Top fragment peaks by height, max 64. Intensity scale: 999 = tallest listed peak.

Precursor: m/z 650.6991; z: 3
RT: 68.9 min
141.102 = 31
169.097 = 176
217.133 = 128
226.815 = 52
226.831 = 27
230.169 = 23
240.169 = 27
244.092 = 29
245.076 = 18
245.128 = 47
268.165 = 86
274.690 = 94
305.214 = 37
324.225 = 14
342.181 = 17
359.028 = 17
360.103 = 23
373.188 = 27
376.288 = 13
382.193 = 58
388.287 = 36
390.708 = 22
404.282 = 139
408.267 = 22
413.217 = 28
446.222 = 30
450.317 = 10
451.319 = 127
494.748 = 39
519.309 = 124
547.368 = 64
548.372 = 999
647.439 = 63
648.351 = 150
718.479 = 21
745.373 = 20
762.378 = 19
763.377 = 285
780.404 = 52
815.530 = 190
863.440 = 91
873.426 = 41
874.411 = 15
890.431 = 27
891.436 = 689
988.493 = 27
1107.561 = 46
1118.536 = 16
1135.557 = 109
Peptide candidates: {"[TMTpro]-VDEDQPFPAVPK[TMTpro]": 0.99}
Modified residues: a TMTpro tag on the N-terminus and a TMTpro tag on K12
Elemental formula: C77[13C]14H142N16[15N]4O26
Monoisotopic mass: 1949.0755 Da
Mass error: -0.0 ppm
Matched intensity: 89%
From protein: Beta-galactosidase (lacZ, P00722)
Residues: 507-518
Taxon: Escherichia coli
Neutral mass: 1949.075 Da
Order not fixed by the main ion series: none
Matched peaks:
141.102 → internal-PA-CO
169.097 → internal-PA
217.133 → internal-PF-CO
244.092 → internal-DQ
245.076 → internal-DE
245.128 → internal-PF
268.165 → internal-PAV
274.690 → y2^2
305.214 → cleaved tag
324.225 → y3^2
342.181 → internal-PFP
360.103 → internal-DED
373.188 → internal-QPF
376.288 → a1
404.282 → b1
408.267 → y5^2
413.217 → internal-PFPA
451.319 → y1
519.309 → b2
548.372 → y2
647.439 → y3
648.351 → b3
718.479 → y4
745.373 → b4-H2O
763.377 → b4
815.530 → y5
863.440 → a5
873.426 → b5-H2O
874.411 → b5-NH3
891.436 → b5
988.493 → b6
1107.561 → a7
1118.536 → b7-NH3
1135.557 → b7

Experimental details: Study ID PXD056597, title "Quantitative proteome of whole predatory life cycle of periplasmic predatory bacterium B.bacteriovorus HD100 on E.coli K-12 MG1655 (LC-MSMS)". The origin of the sample is Bdellovibrio bacteriovorus HD100. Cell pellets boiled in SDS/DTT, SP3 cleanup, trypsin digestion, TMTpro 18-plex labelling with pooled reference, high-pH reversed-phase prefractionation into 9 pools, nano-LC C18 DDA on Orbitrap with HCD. Experimental condition: strain: HD100 and K-12 MG1655; material: cell pellet; genotype: wild type; medium: Ca/HEPES buffer. Proteins were proteolysed with trypsin. Instrument = Orbitrap Fusion Lumos.